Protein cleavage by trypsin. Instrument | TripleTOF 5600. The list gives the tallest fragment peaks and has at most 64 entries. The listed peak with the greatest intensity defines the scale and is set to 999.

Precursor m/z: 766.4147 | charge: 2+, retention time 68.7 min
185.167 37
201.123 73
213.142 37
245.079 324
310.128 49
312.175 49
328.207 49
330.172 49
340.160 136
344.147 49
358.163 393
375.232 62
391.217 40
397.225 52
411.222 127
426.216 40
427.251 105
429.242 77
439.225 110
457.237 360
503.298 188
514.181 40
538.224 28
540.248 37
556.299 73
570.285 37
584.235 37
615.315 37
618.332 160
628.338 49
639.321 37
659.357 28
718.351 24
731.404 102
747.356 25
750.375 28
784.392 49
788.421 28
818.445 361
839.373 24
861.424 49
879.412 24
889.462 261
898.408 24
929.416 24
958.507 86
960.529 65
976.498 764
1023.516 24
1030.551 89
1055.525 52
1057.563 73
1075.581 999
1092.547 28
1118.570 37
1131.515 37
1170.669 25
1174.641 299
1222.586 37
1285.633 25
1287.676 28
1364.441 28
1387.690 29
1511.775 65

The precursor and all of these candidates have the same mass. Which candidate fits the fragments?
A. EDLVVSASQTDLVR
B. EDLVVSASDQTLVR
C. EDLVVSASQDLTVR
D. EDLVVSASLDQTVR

Chosen: D (EDLVVSASLDQTVR). b and y ion matches: 10 for A, 10 for B, 11 for C and 13 for D.

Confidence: 99%
Assigned peaks:
375.23 → y3
503.30 → y4
618.33 → y5
731.40 → y6
818.45 → y7
889.46 → y8
976.50 → y9
1075.58 → y10
1174.64 → y11
245.08 → b2
358.16 → b3
457.24 → b4
556.30 → b5
958.51 → y9-H2O
1057.56 → y10-H2O
439.23 → b4-H2O
330.17 → a3
201.12 → int(SL)